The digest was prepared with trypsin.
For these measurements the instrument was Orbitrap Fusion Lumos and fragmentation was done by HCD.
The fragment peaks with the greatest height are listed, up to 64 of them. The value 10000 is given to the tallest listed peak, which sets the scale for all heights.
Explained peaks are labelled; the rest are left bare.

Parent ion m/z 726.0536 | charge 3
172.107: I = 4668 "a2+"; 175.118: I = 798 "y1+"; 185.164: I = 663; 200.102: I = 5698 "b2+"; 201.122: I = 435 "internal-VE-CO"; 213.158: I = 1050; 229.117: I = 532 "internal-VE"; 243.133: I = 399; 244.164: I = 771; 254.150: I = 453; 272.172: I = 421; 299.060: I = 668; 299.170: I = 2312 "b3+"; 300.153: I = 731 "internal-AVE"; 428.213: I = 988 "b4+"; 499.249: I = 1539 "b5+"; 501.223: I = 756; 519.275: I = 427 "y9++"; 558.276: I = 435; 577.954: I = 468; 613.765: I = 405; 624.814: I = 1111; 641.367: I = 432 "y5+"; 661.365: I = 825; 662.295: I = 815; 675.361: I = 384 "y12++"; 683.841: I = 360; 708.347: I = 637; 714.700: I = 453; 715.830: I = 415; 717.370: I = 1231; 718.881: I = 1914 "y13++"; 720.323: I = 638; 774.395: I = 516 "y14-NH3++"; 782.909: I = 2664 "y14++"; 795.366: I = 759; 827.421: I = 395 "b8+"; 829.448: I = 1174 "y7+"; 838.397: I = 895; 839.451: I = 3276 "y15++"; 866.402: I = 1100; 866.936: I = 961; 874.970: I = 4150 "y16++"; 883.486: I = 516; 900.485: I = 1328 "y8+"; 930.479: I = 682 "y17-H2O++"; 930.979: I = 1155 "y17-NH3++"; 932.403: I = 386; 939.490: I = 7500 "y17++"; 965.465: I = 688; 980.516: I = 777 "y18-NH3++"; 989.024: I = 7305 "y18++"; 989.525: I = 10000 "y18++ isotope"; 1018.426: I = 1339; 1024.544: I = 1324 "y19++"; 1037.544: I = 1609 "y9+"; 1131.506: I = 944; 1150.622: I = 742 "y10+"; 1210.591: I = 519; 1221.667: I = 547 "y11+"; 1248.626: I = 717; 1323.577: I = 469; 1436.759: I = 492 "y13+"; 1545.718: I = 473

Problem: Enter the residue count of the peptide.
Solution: Residues: 20.

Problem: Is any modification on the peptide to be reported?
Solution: Yes, report carbamidomethylation on the N-terminus.

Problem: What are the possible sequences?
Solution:
1. (cam)-AAVEALQSQALHATSQQPLR	85%